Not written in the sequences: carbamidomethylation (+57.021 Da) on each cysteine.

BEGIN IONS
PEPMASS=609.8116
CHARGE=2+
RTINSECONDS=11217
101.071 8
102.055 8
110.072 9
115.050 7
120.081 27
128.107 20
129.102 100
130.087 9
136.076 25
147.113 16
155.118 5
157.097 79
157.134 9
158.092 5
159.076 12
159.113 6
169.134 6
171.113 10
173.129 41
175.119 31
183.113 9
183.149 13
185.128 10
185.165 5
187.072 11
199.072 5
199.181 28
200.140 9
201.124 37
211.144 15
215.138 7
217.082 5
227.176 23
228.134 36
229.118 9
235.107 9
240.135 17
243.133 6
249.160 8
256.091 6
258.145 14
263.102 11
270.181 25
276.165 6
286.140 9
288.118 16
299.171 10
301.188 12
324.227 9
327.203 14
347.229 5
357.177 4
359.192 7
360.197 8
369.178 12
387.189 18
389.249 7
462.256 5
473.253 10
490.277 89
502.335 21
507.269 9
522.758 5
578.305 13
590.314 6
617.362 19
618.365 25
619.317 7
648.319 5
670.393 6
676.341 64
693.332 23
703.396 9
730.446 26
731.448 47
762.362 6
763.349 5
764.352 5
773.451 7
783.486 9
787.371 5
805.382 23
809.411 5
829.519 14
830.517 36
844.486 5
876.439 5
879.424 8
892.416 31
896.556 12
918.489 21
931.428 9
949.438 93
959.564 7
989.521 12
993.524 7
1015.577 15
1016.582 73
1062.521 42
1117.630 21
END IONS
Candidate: [+43.0058]-ILGSEGEPAFR - high, 99%
Mods: carbamylation on the N-terminus
Monoisotopic mass: 1217.6041 Da
Precursor error: +3.8 ppm
Protein: Probable glutathione peroxidase 8 (GPX8, Q8TED1)
Location: 142-152
Taxon: Homo sapiens
Precursor neutral mass: 1217.609 Da
Interpreted peaks:
175.12  y1
490.28  y4
619.32  y5
676.34  y6
805.38  y7
892.42  y8
949.44  y9
1062.52  y10
157.10  b1
270.18  b2
327.20  b3
158.09  y1-NH3
473.25  y4-NH3
787.37  y7-H2O
931.43  y9-H2O
522.76  y10-H2O^2
879.42  b9-H2O
129.10  a1
240.14  int. LGS-H2O
258.15  int. LGS
387.19  int. LGSE
102.06  Imm-E
120.08  Imm-F

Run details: Organism of origin: Homo sapiens. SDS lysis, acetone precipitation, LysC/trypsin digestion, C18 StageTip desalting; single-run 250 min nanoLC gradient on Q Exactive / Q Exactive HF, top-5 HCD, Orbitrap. Sample details: material: cell line; strain: SNU119. Protein cleavage by trypsin. Fragmented using HCD.